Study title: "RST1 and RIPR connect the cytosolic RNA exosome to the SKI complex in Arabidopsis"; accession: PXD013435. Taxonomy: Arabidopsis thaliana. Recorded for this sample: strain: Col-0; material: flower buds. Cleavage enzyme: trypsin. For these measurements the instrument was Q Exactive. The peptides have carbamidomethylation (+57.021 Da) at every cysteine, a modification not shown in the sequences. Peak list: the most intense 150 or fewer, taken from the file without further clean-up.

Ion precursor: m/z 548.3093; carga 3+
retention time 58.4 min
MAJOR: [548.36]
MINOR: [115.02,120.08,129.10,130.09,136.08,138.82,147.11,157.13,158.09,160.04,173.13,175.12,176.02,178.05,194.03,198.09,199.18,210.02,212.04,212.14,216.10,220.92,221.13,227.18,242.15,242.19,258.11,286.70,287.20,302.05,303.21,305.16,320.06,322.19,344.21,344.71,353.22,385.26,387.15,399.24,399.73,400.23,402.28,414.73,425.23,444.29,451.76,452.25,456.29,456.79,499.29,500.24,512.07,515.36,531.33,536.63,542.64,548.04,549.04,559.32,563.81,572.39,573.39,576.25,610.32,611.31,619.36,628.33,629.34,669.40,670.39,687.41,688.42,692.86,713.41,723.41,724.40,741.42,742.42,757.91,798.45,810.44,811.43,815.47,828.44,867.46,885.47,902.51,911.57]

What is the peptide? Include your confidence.
KLQEELSQN[Deamidated]GIVRK
P(correct): 99%
Runners-up: none close

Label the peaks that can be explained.
| m/z | ion |
|---|---|
| 129.10 | y(1)-H2O |
| 130.09 | y(1)-NH3 |
| 147.11 | y(1) |
| 198.09 | internal SQ-H2O |
| 216.10 | internal SQ |
| 242.15 | internal LQ |
| 242.19 | b(2) |
| 258.11 | internal QE |
| 286.70 | y(5) 2+ |
| 287.20 | y(5) 2+ isotope |
| 303.21 | y(2) |
| 344.21 | y(6) 2+ |
| 344.71 | y(6) 2+ isotope |
| 353.22 | b(3)-NH3 |
| 385.26 | y(3)-NH3 |
| 387.15 | internal QEE |
| 399.73 | y(7)-NH3 2+ |
| 400.23 | y(7)-NH3 2+ isotope |
| 402.28 | y(3) |
| 414.73 | b(7) 2+ |
| 451.76 | y(8) 2+ |
| 452.25 | y(8) 2+ isotope |
| 499.29 | b(4) |
| 500.24 | internal LQEE |
| 515.36 | y(4) |
| 542.64 | prec-NH3 3+ |
| 563.81 | y(10)-H2O 2+ |
| 572.39 | y(5) |
| 573.39 | y(5) isotope |
| 610.32 | b(5)-H2O |
| 611.31 | b(5)-NH3 |
| 628.33 | b(5) |
| 629.34 | b(5) isotope |
| 670.39 | y(6)-NH3 |
| 687.41 | y(6) |
| 688.42 | y(6) isotope |
| 692.86 | y(12)-NH3 2+ |
| 723.41 | b(6)-H2O |
| 724.40 | b(6)-NH3 |
| 741.42 | b(6) |
| 742.42 | b(6) isotope |
| 757.91 | y(13) 2+ |
| 798.45 | y(7)-NH3 |
| 810.44 | b(7)-H2O |
| 811.43 | b(7)-H2O isotope |
| 815.47 | y(7) |
| 828.44 | b(7) |
| 885.47 | y(8)-NH3 |
| 902.51 | y(8) |

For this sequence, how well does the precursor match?
Error in ppm: +0.7 (calculated m/z 548.3089).

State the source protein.
Protein CHUP1, chloroplastic (CHUP1, Q9LI74), residues 195 to 208 (shared; other genes: 3).